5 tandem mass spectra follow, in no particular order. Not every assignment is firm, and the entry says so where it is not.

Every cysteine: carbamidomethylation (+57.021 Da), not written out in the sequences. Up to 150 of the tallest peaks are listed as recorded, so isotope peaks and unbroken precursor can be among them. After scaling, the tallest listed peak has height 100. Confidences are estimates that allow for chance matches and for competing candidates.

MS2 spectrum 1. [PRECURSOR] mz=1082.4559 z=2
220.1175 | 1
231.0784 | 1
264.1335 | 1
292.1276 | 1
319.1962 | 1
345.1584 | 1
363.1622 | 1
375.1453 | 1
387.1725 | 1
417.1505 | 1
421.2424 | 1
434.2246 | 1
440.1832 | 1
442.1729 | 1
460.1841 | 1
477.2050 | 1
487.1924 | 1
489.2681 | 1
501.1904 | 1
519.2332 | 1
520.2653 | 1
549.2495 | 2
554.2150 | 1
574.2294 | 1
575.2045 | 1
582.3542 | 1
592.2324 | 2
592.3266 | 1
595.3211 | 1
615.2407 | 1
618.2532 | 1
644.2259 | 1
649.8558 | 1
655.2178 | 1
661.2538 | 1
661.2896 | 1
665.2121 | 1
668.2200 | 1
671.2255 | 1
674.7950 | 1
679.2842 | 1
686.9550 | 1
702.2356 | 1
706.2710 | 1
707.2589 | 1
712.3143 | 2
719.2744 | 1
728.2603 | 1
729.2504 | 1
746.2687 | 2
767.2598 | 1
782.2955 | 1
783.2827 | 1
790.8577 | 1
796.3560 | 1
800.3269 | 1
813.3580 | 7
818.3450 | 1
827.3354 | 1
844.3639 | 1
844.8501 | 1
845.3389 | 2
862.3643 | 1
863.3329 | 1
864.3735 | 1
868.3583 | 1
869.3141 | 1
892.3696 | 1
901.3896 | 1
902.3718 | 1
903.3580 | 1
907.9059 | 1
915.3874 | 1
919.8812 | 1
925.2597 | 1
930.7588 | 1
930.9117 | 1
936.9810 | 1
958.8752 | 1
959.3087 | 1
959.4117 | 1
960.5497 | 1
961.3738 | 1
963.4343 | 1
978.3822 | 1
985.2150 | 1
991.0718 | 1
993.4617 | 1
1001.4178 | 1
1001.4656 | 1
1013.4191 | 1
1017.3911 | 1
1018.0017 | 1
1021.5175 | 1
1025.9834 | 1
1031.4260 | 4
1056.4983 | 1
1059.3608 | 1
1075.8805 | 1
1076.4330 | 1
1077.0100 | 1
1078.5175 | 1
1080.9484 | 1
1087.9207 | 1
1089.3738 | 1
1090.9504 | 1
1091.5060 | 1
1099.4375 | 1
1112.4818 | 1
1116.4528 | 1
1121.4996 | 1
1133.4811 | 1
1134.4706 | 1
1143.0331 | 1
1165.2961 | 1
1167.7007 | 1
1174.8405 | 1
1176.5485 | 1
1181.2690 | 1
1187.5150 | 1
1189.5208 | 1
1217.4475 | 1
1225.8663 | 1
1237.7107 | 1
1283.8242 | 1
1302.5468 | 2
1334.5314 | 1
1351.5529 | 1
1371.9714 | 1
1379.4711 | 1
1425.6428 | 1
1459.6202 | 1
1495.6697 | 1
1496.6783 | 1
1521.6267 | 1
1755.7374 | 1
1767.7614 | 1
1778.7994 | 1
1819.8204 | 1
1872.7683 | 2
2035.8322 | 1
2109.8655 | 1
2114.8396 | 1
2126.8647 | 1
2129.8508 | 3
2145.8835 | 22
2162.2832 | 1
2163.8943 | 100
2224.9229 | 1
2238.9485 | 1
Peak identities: y3+ 319.1962, y4+ 434.2246, y5+ 549.2495, y6+ 712.3143, y7+ 813.3580, y8+ 1031.4260, y10+ 1187.5150, y11+ 1302.5468, y17+ 1872.7683, y18+ 2035.8322, b2+ 292.1276, b3+ 363.1622, b4+ 477.2050, b5+ 592.2324, b6+ 706.2710, b8+ 862.3643, b11+ 1133.4811, b12+ 1351.5529, y8-H2O+ 1013.4191, y9-H2O+ 1112.4818, y16-H2O++ 892.3696, b4-NH3+ 460.1841, b5-NH3+ 575.2045, b7-NH3+ 746.2687, b8-NH3+ 845.3389, b10-NH3+ 1017.3911, b11-NH3+ 1116.4528, b12-NH3+ 1334.5314, a2+ 264.1335, p+ 2163.8943
Best hit: QYANDNGVDGVW[+31.9898]TYDDATK
Conf.: 40%

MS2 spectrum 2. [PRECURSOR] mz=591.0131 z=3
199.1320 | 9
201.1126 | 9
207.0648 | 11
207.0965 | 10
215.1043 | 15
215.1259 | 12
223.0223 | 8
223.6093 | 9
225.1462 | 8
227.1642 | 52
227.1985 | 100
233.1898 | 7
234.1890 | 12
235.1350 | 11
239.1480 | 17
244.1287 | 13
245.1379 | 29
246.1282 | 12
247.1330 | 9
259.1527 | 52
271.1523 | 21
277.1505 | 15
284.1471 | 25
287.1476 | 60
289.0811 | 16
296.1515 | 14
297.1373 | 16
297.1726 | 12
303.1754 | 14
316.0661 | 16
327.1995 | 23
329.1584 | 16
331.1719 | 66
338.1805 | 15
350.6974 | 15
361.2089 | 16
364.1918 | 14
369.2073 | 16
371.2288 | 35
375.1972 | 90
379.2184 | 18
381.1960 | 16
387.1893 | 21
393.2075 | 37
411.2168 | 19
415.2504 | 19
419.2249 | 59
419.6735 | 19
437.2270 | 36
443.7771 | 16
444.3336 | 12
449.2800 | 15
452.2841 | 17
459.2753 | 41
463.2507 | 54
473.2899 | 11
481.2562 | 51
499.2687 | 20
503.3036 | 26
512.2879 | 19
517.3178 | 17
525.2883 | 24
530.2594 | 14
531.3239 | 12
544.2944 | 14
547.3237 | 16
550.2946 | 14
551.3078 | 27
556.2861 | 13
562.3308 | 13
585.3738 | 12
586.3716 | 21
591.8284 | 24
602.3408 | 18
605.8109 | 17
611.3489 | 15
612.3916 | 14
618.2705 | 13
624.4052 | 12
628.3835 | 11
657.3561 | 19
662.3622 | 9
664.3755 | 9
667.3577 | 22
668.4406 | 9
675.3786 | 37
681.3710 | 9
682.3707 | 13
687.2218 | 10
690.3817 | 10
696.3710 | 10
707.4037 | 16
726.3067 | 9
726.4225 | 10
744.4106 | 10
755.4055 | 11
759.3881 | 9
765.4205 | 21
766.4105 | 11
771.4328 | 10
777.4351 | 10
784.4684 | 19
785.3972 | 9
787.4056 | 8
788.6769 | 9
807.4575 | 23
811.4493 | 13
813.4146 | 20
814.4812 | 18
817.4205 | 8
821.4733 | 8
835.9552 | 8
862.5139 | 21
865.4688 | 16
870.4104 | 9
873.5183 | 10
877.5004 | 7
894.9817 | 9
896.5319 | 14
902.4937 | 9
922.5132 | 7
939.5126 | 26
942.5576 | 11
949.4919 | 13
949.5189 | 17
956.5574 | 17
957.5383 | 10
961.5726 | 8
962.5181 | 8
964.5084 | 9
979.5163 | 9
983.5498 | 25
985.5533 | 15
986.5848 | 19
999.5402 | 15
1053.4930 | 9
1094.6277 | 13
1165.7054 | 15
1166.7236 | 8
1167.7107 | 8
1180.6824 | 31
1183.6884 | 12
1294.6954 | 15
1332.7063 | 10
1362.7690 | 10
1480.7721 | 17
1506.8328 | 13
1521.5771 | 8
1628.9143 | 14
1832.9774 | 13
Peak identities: y5++ 245.1379, y6+ 602.3408, y10+ 986.5848, y14++ 707.4037, y16++ 807.4575, b3+ 244.1287, b10+ 983.5498, b8-H2O+ 766.4105, b11-NH3+ 1094.6277, b11-H2O++ 547.3237, b14-NH3++ 690.3817
Best hit: VGSLDVNVKAKGLDLGGK selected as M+1
Conf.: 35%

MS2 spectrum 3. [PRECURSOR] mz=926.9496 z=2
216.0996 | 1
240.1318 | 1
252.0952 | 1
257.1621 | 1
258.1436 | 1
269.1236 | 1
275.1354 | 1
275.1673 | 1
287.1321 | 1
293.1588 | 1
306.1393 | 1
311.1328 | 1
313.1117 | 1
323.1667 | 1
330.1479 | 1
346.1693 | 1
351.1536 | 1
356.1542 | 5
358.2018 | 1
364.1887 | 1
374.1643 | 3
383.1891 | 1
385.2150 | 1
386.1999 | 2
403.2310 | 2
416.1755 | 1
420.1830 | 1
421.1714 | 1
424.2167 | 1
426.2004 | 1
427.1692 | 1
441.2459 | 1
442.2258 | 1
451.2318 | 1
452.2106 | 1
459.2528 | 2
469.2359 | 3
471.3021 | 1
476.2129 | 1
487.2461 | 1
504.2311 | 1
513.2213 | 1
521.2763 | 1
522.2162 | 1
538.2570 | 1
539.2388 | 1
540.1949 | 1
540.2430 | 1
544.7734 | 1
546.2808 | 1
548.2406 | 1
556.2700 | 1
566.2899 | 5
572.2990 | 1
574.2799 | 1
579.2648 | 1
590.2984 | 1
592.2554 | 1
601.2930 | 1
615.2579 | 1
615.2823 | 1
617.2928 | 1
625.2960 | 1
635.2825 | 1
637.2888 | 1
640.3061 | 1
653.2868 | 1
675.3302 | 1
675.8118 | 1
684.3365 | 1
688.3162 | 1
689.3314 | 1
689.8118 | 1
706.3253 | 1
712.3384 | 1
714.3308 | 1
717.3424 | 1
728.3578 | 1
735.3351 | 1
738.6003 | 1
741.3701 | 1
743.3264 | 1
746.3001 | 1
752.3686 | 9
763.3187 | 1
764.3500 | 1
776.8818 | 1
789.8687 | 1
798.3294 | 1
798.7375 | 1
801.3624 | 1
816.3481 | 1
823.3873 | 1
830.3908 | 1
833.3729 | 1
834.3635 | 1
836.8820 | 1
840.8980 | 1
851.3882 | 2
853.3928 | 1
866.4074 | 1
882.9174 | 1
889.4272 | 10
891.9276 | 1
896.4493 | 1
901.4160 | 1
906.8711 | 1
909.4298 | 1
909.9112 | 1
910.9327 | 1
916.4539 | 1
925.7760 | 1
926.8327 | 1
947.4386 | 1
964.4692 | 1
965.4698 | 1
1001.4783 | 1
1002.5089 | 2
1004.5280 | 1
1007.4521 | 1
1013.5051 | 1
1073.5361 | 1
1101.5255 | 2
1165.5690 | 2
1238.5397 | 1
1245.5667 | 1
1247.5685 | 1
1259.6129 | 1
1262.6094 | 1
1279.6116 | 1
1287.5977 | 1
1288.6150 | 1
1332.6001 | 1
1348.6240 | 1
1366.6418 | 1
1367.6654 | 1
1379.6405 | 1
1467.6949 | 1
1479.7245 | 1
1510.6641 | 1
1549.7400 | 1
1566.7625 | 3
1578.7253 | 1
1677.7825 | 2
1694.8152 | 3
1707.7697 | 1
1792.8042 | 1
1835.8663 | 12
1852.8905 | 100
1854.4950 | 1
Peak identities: y2+ 275.1673, y3+ 403.2310, y4+ 566.2899, y5+ 752.3686, y6+ 889.4272, y7+ 1002.5089, y8+ 1165.5690, b7+ 688.3162, b8+ 851.3882, b9+ 964.4692, b10+ 1101.5255, b11+ 1287.5977, b13+ 1578.7253, b13++ 789.8687, y2-NH3+ 258.1436, y3-H2O+ 385.2150, y3-NH3+ 386.1999, y5-NH3+ 735.3351, y9-NH3++ 625.2960, b8-H2O+ 833.3729, b8-NH3+ 834.3635, b9-NH3+ 947.4386, a3+ 275.1354, a8+ 823.3873, a10+ 1073.5361, a11+ 1259.6129, p+ 1852.8905, int. YQQ 420.1830
Best hit: SSQNIGTYIHWYQQK
Conf.: 40%

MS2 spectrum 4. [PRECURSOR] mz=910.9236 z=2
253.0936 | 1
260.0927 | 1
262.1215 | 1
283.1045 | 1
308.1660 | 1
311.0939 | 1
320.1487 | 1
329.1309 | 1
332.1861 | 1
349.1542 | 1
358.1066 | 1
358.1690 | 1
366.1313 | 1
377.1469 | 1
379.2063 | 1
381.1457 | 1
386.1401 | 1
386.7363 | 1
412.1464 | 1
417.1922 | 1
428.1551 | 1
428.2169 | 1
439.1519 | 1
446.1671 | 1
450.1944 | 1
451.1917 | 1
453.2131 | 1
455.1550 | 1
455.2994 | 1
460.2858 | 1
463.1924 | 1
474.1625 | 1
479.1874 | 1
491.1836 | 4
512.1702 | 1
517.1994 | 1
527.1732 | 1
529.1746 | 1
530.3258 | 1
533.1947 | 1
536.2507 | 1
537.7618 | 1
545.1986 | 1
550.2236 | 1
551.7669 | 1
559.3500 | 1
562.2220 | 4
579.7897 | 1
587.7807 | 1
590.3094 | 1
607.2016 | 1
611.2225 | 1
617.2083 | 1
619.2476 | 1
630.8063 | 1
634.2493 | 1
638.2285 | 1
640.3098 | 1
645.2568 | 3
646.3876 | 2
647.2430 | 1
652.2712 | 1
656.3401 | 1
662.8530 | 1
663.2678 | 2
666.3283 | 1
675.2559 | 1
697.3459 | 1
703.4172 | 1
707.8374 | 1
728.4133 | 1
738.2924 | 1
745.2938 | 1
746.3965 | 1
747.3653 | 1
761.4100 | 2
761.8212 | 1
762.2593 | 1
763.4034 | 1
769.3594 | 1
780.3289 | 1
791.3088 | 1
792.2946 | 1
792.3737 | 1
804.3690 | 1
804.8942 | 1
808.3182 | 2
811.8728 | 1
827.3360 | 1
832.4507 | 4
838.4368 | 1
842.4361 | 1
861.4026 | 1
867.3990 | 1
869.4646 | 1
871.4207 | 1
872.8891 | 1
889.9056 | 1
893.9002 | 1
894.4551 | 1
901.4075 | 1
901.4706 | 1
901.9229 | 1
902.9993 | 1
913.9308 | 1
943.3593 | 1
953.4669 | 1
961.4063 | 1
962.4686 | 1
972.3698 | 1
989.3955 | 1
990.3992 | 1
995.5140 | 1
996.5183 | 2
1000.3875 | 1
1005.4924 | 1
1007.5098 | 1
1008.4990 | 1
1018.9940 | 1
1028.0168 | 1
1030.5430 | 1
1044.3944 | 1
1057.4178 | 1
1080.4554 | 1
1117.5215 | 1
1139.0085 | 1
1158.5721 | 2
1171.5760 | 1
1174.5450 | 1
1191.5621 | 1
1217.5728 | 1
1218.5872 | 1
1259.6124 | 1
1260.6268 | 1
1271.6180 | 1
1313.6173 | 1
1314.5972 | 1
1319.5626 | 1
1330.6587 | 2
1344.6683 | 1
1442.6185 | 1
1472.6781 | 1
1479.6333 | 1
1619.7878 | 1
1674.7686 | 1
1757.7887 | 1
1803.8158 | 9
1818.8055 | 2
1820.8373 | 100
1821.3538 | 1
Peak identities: y5+ 590.3094, y7+ 746.3965, y14+ 1619.7878, b3+ 349.1542, b4+ 450.1944, b6+ 738.2924, b10+ 1174.5450, b10++ 587.7807, b15+ 1674.7686, p-H2O++ 901.9229
Best hit: NSFTCQVTHVGNTVEK
Conf.: 40%

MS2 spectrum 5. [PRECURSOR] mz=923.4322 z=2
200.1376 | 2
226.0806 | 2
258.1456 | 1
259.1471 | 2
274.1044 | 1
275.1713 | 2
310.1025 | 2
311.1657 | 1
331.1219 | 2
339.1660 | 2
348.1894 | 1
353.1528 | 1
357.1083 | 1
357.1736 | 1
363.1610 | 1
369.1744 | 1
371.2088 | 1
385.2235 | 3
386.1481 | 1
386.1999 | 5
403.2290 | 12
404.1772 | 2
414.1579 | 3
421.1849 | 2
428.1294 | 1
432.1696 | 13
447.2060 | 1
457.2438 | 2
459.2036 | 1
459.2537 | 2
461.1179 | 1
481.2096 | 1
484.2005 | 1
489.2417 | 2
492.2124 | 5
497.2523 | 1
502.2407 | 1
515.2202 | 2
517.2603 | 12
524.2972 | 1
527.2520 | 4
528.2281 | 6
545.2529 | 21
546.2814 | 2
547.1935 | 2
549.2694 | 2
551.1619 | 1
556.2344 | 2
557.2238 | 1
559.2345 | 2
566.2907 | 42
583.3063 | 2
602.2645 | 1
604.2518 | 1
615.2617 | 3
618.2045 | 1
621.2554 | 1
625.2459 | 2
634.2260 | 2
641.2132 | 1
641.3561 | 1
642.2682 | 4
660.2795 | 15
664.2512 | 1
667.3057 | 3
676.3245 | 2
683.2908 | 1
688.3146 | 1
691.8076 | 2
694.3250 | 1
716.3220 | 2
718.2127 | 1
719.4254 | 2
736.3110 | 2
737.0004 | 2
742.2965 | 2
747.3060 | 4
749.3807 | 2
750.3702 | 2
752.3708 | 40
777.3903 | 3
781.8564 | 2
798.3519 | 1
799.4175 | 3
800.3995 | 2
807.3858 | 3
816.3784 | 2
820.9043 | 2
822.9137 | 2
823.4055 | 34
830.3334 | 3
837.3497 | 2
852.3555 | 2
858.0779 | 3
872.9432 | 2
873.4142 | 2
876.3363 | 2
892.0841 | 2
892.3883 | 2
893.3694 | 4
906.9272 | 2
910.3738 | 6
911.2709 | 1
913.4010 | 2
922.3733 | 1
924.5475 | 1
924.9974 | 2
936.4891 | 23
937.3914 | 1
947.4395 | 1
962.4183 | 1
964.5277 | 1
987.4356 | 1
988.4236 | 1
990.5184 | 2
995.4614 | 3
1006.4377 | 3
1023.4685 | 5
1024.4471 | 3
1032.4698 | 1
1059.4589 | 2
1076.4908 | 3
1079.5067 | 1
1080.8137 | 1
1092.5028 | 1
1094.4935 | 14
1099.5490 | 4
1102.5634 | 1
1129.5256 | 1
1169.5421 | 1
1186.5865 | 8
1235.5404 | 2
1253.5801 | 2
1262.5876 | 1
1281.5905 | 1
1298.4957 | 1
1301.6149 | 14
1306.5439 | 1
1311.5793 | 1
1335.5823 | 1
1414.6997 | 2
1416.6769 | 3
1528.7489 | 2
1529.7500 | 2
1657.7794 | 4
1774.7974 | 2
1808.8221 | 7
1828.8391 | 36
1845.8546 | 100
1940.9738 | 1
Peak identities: y2+ 275.1713, y3+ 403.2290, y4+ 566.2907, y5+ 752.3708, y6+ 823.4055, y7+ 936.4891, y8+ 1099.5490, y9+ 1186.5865, b9+ 1023.4685, b10+ 1094.4935, y2-NH3+ 258.1456, y3-NH3+ 386.1999, y4-NH3+ 549.2694, y9-NH3+ 1169.5421, b8-H2O+ 892.3883, b8-NH3+ 893.3694, b9-NH3+ 1006.4377, b10-H2O+ 1076.4908, b11-H2O+ 1262.5876, int. ENI-H2O 339.1660, int. YLA 348.1894, int. ENI 357.1736, int. LAW 371.2088, int. AWY 421.1849
Best hit: AS[-18.0106]ENIYSYLAWYQQK
Conf.: 80%
Other candidates: ASE[-18.0106]NIYSYLAWYQQK, probability 5%
These differ only in where the modification sits.

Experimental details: The sample comes from Rattus norvegicus. The study asks whether microtubule acetylation in mesenteric artery smooth muscle is altered in spontaneously hypertensive rats compared with normotensive rats. Mesenteric arteries were immunoprecipitated with anti-acetylated tubulin antibodies and analysed by mass spectrometry. Functional tests used the HDAC-6 inhibitor tubacin. Digestion was done with trypsin. Mass spectrometer used: timsTOF Pro. The software merged each recognised isotope cluster into one peak at charge 1.